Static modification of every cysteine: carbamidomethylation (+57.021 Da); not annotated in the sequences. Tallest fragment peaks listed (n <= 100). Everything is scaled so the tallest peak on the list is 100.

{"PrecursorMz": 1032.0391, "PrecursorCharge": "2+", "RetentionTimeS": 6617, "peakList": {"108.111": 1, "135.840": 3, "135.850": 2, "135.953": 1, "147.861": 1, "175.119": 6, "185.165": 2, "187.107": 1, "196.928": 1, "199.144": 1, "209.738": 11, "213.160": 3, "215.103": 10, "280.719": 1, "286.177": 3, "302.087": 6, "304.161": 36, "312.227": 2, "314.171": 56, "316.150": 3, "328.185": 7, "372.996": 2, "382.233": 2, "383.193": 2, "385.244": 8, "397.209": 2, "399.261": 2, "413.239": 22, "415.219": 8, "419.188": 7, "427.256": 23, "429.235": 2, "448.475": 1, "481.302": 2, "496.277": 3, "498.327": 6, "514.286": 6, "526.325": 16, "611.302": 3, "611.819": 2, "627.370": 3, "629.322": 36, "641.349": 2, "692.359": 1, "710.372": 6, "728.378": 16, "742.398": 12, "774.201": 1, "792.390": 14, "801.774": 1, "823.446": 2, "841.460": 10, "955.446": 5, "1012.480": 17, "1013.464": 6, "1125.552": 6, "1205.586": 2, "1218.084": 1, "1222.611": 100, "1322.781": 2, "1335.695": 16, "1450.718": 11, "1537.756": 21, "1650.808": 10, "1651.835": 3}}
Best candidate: VDVVLSDLPIGYYPIDER
Confidence: 99%
Explained intensity: 84%; Bonds covered: 15 of 17; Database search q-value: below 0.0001; Organism: Liquorilactobacillus hordei; Neutral mass: 2062.064 Da
What each peak is: 175.119 = y1, 304.161 = y2, 419.188 = y3, 629.322 = y5, 792.390 = y6, 955.446 = y7, 1012.480 = y8, 1125.552 = y9, 1222.611 = y10, 611.819 = y10^2+, 1335.695 = y11, 1450.718 = y12, 1537.756 = y13, 1650.808 = y14, 215.103 = b2, 314.171 = b3, 413.239 = b4, 526.325 = b5, 728.378 = b7, 841.460 = b8, 1205.586 = y10-NH3, 710.372 = b7-H2O, 823.446 = b8-H2O, 187.107 = a2, 286.177 = a3, 385.244 = a4, 498.327 = a5, 185.165 = internal VL-CO, 199.144 = internal VV, 213.160 = internal VL, 312.227 = internal VVL, 316.150 = internal LSD, 399.261 = internal VVLS, 415.219 = internal VLSD, 427.256 = internal DVVL, 429.235 = internal LSDL

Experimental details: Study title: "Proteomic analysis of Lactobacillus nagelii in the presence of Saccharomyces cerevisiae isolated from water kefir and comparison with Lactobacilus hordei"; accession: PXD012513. Conditions of this sample: organism: Liquorilactobacillus hordei; strain: TMW 1.1822; material: whole culture cells; treatment: none (single culture); time: 10 hour; medium: water kefir medium. The proteins were cleaved with trypsin. Precursors were fragmented using HCD; instrument: Q Exactive HF.